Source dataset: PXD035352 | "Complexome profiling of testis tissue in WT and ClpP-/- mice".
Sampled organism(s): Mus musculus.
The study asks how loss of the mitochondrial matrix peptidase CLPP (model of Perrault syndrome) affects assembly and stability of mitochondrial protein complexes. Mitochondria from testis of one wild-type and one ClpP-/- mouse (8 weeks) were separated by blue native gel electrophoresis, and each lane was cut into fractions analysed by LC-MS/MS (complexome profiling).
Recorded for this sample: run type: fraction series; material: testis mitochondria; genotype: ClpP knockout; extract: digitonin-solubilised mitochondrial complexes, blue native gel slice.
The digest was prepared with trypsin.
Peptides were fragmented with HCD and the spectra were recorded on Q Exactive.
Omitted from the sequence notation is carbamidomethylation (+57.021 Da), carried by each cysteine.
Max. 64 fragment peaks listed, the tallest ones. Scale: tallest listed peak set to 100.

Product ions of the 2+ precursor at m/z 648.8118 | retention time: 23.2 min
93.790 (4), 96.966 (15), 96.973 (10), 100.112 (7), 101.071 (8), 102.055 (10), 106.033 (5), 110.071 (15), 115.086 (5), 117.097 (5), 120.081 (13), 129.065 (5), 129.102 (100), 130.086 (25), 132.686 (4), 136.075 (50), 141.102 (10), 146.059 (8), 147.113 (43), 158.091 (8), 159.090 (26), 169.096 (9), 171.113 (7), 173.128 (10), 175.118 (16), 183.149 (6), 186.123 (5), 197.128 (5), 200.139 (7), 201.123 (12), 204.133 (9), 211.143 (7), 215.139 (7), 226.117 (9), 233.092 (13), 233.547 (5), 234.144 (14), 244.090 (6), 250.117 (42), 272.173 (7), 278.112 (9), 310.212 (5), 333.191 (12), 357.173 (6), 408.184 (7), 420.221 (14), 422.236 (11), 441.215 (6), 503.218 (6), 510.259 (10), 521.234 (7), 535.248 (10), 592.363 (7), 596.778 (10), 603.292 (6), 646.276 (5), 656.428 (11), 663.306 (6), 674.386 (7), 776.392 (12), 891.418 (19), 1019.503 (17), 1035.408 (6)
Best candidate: NYKDIQDSWK
Estimated confidence: 99%
Also possible: -
Elemental formula: C58H85N15O19
Mass error: -4.3 ppm
Source protein: Alpha-N-acetylgalactosaminidase (Naga, Q9QWR8)
Position in protein: 214-223
Taxon: Mus musculus
Precursor neutral mass: 1295.609 Da
Order not fixed by the main ion series: N1-Y2
Labelled peaks:
m/z 147.113: y1
m/z 333.191: y2
m/z 420.221: y3
m/z 535.248: y4
m/z 663.306: y5
m/z 776.392: y6
m/z 891.418: y7
m/z 1019.503: y8
m/z 510.259: y8(2+)
m/z 278.112: b2
m/z 521.234: b4
m/z 129.102: y1-H2O
m/z 130.086: y1-NH3
m/z 646.276: y5-NH3
m/z 503.218: b4-H2O
m/z 250.117: a2
m/z 244.090: QD internal
m/z 357.173: DIQ internal
m/z 101.071: imm Q
m/z 136.075: imm Y
m/z 159.090: imm W